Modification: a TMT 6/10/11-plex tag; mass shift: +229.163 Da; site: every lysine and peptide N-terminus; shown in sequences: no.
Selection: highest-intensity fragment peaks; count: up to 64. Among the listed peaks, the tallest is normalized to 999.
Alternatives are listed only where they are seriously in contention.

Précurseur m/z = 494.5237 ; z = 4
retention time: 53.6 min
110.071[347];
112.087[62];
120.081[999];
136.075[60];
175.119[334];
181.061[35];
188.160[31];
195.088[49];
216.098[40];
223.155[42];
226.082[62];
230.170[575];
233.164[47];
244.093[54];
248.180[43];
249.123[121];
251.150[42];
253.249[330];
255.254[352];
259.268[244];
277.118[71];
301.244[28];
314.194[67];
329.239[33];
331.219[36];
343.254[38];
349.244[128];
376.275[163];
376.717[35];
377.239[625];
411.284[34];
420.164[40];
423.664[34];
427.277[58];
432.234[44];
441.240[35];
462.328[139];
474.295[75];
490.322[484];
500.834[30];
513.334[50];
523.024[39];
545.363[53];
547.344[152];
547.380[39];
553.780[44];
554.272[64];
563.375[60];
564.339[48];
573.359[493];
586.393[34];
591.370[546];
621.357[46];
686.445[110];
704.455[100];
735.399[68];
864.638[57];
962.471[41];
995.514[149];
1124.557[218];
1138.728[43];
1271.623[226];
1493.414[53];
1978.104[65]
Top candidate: FLTLFENENGHIRR
P(correct): 99%
Also possible: none close
Elemental formula: C86[13C]4H140N25[15N]O24; Intensity explained: 75%; Bonds covered: 10 of 13; Measured neutral mass: 1974.066 Da; Residues the ladder does not order: N9-I12
Fragment matches: 175.119: y1 | 331.219: y2 | 376.717: y6++ | 441.240: y7++ | 995.514: y8 | 1124.557: y9 | 1271.623: y10 | 377.239: b1 | 490.322: b2 | 591.370: b3 | 704.455: b4 | 314.194: y2-NH3 | 427.277: y3-NH3 | 564.339: y4-NH3 | 621.357: y5-NH3 | 735.399: y6-NH3 | 432.234: y7-H2O++ | 553.780: y9-H2O++ | 554.272: y9-NH3++ | 573.359: b3-H2O | 686.445: b4-H2O | 349.244: a1 | 462.328: a2 | 563.375: a3 | 195.088: internal GH | 216.098: internal EN-CO | 223.155: internal HI-CO | 226.082: internal EN-H2O | 244.093: internal EN | 249.123: internal FE-CO | 251.150: internal HI | 277.118: internal FE | 110.071: immonium H | 112.087: immonium R-NH3 | 120.081: immonium F | 230.170: intact tag

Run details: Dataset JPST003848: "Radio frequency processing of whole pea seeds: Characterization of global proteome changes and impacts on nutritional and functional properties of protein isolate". Derived from Lathyrus oleraceus subsp. oleraceus. Conditions of this sample: material: seed protein isolate. Proteolysis: trypsin. MS instrument: Q Exactive.